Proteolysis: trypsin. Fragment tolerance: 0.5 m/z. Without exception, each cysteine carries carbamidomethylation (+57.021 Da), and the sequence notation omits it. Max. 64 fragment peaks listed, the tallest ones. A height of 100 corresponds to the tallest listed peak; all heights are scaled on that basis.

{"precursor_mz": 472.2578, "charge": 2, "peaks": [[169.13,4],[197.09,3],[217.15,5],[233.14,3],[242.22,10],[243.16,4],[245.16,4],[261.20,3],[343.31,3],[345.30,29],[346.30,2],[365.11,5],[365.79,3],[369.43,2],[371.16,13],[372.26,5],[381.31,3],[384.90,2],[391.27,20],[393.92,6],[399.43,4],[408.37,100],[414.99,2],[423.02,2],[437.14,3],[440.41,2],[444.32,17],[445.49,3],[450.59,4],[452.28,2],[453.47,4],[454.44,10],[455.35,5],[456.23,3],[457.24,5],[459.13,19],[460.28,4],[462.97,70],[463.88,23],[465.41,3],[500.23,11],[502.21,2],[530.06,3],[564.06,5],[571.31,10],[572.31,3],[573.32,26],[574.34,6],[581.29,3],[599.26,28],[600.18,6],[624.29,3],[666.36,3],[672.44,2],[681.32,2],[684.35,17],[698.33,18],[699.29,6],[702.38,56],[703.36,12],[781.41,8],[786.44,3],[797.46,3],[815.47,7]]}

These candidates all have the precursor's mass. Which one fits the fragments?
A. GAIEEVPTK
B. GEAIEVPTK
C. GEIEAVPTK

Answer: A
Matches among the b and y ions: 11 for A, 8 for B and 5 for C.

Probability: 0.99
Interpreted peaks: 345.30 y3, 444.32 y4, 573.32 y5, 702.38 y6, 815.47 y7, 408.37 y7++, 242.22 b3, 371.16 b4, 500.23 b5, 599.26 b6, 684.35 y6-H2O, 581.29 b6-H2O, 571.31 a6, 462.97 prec-H2O++, 445.49 y4 isotope, 574.34 y5 isotope, 600.18 b6 isotope, 703.36 y6 isotope